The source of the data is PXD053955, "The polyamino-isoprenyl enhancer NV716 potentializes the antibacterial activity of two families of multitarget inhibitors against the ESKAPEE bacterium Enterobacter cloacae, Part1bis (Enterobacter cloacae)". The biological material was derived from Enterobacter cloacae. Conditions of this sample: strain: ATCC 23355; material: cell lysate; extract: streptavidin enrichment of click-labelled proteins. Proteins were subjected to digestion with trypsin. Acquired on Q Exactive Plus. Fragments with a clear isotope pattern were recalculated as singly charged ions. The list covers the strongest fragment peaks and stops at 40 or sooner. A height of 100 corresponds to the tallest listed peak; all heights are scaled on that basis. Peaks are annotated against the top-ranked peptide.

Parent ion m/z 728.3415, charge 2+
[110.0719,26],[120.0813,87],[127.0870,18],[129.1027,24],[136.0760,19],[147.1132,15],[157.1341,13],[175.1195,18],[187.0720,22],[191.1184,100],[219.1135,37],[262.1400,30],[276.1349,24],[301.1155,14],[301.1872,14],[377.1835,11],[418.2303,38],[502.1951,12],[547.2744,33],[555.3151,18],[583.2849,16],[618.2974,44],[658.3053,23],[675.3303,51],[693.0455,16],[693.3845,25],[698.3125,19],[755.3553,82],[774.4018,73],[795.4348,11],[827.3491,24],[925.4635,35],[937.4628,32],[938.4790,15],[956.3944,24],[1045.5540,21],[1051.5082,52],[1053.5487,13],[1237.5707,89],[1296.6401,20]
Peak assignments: a2 = 191.1184, y11 = 1237.5707, imm(F) = 120.0813, y7 = 774.4018, y9 = 1051.5082, y6 = 675.3303, y4 = 418.2303, b2 = 219.1135, y5 = 547.2744, y8 = 937.4628, y2 = 262.1400, y1-18 = 129.1027, b3 = 276.1349, y6-17 = 658.3053, internal GE = 187.0720, imm(Y) = 136.0760, y1 = 147.1132, internal GEN = 301.1155, b5-17 = 502.1951, internal NYV = 377.1835
Peptide call: AFGENYVQEGVDK (very high)
Modifications: none
Molecular formula: C64H94N16O23
Monoisotopic mass: 1454.6678 Da
Error: +0.5 ppm
Explained intensity: 63%
Cleavages seen: 10 of 12
Precursor neutral mass: 1454.668 Da
Residues the ladder does not order: A1-F2, G10-V11